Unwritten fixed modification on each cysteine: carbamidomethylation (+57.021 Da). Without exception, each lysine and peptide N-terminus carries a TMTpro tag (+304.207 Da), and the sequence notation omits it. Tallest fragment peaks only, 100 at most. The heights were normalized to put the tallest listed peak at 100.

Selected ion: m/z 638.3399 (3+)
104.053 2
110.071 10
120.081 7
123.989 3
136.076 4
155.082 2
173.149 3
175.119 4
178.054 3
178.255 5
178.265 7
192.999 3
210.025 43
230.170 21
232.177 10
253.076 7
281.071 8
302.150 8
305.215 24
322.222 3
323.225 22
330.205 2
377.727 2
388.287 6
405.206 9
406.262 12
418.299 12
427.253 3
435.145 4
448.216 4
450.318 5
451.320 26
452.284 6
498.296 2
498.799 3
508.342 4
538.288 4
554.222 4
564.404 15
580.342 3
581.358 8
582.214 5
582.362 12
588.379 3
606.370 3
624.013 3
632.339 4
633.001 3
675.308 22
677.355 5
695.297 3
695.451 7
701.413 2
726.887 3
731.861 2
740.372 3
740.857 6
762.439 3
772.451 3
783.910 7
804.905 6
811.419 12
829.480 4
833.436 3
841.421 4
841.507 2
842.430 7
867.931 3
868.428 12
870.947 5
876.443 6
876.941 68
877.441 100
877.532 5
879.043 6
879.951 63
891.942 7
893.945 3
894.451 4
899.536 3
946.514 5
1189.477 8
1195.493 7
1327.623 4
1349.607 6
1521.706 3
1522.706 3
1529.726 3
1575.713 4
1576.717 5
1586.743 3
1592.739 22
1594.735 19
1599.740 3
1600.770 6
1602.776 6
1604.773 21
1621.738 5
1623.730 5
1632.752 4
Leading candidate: FQCQVSGTDLK + a sodium ion in place of a proton (+21.982 Da) (site open)
Confidence: 0.40
Neutral mass: 1911.998 Da
Identified fragments:
451.320 y(1)
305.215 cleaved tag
564.404 y(2)
868.428 b(4)
120.081 imm F
452.284 b(1)
1349.607 b(9)
946.514 y(6)
632.339 p-H2O+++
580.342 b(2)
740.372 b(3)
701.413 y(3)

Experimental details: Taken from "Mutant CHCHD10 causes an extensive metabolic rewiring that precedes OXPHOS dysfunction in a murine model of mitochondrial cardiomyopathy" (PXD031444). Species of origin: Mus musculus. Experimental condition: material: heart. Digestion of the proteins employed trypsin. Spectra were acquired by HCD fragmentation; the instrument was Orbitrap Fusion Lumos.